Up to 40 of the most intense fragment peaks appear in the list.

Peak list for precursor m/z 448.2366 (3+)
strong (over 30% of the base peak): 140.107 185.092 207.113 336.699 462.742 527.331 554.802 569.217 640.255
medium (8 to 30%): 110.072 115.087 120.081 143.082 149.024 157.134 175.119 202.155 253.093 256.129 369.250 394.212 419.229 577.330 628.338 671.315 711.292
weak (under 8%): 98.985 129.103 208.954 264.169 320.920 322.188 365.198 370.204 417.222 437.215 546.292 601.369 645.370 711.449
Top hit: SFK(prop)HDVRGNAR
Certainty: high, 90%
PTMs: propionylation on K3
Calculated monoisotopic mass: 1341.6902 Da
Precursor mass error: -1.6 ppm
Share of listed intensity explained: 41%
From protein: Heat shock 70 kDa protein 14 (HSPA14, Q0VDF9)
Protein positions: 246-256
Taxon: Homo sapiens
Stretches of unproven order: V6-R7, G8-A10
Interpreted peaks: 110.07 (imm(H)); 120.08 (imm(F)); 175.12 (y1); 207.11 (a2); 336.70 (y6++); 370.20 (y9+++); 394.21 (y7++); 417.22 (y4); 419.23 (b3); 437.22 (internal-K(prop)HD); 462.74 (y8++); 546.29 (y9-NH3++); 554.80 (y9++); 628.34 (y10++); 671.32 (b5)

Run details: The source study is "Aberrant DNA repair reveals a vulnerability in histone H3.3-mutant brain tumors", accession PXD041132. The sample comes from Homo sapiens. The sample: strain: U2OS; material: cells (histone gel bands from total extract). Proteins were proteolysed with trypsin. Acquired on Q Exactive HF with HCD.